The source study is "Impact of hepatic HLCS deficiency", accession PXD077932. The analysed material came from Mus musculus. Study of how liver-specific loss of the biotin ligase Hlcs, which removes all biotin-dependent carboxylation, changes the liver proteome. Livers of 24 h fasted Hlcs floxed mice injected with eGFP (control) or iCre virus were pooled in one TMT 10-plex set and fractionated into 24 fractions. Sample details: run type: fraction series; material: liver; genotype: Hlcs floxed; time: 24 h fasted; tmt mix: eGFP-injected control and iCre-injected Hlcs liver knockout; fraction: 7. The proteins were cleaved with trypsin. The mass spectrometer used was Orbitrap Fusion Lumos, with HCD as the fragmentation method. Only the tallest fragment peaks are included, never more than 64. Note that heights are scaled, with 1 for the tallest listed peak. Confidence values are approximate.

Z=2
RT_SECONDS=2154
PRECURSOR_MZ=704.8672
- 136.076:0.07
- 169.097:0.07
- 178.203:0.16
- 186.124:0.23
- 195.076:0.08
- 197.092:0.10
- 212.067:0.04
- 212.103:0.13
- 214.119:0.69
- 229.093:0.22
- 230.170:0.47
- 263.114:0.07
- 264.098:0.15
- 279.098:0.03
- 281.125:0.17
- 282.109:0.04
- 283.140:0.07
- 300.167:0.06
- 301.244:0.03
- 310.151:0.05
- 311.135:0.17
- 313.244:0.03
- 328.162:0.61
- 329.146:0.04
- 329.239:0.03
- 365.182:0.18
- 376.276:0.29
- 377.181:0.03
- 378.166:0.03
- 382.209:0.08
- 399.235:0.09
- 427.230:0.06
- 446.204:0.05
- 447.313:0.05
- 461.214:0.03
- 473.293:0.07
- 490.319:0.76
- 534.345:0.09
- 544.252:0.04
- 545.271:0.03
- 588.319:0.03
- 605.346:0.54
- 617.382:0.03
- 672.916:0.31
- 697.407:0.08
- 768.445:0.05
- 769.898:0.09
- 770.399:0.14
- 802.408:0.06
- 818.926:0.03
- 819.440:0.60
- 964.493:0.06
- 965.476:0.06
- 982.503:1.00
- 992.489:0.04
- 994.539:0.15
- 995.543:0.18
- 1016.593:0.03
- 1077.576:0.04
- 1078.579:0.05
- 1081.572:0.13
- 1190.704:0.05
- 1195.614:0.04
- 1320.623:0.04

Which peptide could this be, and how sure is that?
VNNVYDVDNK[TMT6plex]
Estimated probability: 0.99
Not ruled out: none in contention

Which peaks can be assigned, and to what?
982.503: y6, 490.319: y2, 214.119: b2, 328.162: b3, 819.440: y5, 605.346: y3, 230.170: whole tag, 376.276: y1, 186.124: a2, 229.093: internal NN, 311.135: b3-NH3, 1081.572: y7, 197.092: b2-NH3, 399.235: a4, 473.293: y2-NH3, 136.076: imm. Y, 427.230: b4, 965.476: y6-NH3, 802.408: y5-NH3, 300.167: a3, 964.493: y6-H2O, 310.151: b3-H2O, 329.146: internal VDN, 1195.614: y8, 279.098: internal YD, 377.181: internal NVY, 588.319: y3-NH3, 378.166: internal VYD

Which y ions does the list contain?
y1, y2, y3, y5, y6, y7 and y8.

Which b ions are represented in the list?
b2, b3 and b4.

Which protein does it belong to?
Ribosome quality control complex subunit NEMF (Nemf, Q8CCP0), residues 26 to 35.

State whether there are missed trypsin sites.
None were missed.